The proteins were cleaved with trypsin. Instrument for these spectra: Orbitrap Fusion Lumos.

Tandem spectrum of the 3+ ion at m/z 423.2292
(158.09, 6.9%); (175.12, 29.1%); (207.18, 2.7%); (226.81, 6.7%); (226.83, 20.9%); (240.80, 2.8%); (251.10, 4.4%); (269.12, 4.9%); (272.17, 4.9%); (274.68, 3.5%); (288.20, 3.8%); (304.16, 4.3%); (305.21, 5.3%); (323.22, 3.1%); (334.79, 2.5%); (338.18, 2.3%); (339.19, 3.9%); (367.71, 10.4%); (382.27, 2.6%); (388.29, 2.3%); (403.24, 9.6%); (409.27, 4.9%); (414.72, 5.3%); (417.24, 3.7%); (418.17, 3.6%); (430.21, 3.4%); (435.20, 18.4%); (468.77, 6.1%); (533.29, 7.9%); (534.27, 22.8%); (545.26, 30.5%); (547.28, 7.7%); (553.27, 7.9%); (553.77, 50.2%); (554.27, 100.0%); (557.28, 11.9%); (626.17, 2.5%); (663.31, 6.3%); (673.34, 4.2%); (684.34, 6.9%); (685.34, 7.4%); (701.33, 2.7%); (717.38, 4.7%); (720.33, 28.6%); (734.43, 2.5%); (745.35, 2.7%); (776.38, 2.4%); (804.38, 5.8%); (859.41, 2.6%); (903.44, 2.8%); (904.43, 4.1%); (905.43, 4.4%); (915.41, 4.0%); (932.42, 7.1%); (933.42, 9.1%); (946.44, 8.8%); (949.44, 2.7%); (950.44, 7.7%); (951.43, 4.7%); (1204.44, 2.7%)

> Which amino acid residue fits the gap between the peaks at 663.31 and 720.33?
A difference of 57.02 is observed; it matches glycine (G), residue mass 57.02.

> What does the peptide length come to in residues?
A total of 8 residues.

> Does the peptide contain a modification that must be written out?
Yes, namely a TMTpro tag on the N-terminus and deamidation on Q4.

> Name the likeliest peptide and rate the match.
- (+304.21)-SRGQ(+0.98)VMER (firm, 98%)

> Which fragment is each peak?
ion	m/z
y_1 +R	175.12
y_2 +E	304.16
y_3 +M	435.20
y_4 +V	534.27
y_5 +Q(+0.98)	663.31
y_6 +G	720.33
b_2^2+ +(+304.21)-SR	274.68
b_4^2+ +GQ(+0.98)	367.71
b_5^2+ +V	417.24
b_7^2+ +ME	547.28
y_1-NH3	158.09
y_3-NH3	418.17
y_7-NH3	859.41
y_7-NH3^2+	430.21
b_4-NH3	717.38
whole tag	305.21

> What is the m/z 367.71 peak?
Identity of m/z 367.71: b_4^2+ - the first 4 residues (SRGQ), charge 2+.

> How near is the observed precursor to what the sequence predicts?
From the calculated m/z, 423.2298, an error of -1.4 ppm follows.

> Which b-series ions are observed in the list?
b2, b4, b5 and b7.